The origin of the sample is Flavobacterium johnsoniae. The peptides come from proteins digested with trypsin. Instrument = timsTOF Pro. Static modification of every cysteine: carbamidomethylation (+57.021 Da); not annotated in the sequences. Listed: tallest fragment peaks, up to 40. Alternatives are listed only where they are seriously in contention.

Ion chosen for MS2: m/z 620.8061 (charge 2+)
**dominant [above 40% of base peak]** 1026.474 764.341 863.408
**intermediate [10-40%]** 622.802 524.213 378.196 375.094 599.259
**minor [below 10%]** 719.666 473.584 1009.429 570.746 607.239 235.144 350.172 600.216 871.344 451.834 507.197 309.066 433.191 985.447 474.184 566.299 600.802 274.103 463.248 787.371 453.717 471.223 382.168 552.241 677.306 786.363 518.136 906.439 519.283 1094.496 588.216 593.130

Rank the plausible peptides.
TLYVSGEESQK [99%]

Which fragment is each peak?
y6 = 677.306 | y7 = 764.341 | y8 = 863.408 | y9 = 1026.474 | b3 = 378.196 | b10 = 1094.496 | y9-17 = 1009.429 | internal-SGE = 274.103 | internal-YVS = 350.172 | internal-EESQ = 474.184

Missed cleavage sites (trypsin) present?
It has none.

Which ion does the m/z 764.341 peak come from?
That peak, m/z 764.341, is y7: the last 7 residues (SGEESQK), charge 1+.

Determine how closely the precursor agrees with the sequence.
Calculated m/z: 620.8064; error: -0.5 ppm.

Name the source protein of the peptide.
DNA repair protein RadA (radA, A0A1M5R5I6), residues 119 to 129.